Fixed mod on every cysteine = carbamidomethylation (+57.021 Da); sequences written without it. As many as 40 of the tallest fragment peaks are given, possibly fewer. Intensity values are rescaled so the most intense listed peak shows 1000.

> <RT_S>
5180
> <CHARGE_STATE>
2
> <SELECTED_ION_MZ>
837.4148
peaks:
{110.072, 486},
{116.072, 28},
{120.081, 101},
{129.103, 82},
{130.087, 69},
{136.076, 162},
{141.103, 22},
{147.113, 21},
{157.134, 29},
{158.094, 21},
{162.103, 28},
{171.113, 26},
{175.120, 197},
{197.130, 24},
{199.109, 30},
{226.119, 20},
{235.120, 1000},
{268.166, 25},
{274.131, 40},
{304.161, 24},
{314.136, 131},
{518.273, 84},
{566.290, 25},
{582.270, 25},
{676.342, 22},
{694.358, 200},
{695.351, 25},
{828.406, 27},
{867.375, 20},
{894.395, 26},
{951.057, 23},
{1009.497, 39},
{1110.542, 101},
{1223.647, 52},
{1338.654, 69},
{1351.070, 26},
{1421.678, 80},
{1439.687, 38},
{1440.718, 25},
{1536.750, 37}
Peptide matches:
1) HPTDITSLDQYVER (almost certain)
Elemental formula: C72H112N20O26
Precursor mass error: +5.6 ppm
Share of listed intensity explained: 79%
Species: Homo sapiens
Measured neutral mass: 1672.815 Da
Order not fixed by the main ion series: S7-D9, Y11-V12
Fragment ions: 175.120 is y(1) +R; 304.161 is y(2) +E; 566.290 is y(4) +YV; 694.358 is y(5) +Q; 1009.497 is y(8) +SLD; 1110.542 is y(9) +T; 1223.647 is y(10) +I; 1338.654 is y(11) +D; 1439.687 is y(12) +T; 1536.750 is y(13) +P; 235.120 is b(2) +HP; 158.094 is y(1)-NH3; 676.342 is y(5)-H2O; 1421.678 is y(12)-H2O; 828.406 is precursor-H2O++; 171.113 is int PT-CO; 199.109 is int PT; 314.136 is int PTD; 110.072 is Imm-H; 136.076 is Imm-Y

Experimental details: organism=Homo sapiens. The sample: strain: HUVEC (primary human umbilical vein endothelial cells); material: endothelial cells; treatment: interleukin 1-beta; extract: cytoplasmic fraction; method: Q Exactive, data-dependent acquisition, label-free. Fragmentation | HCD.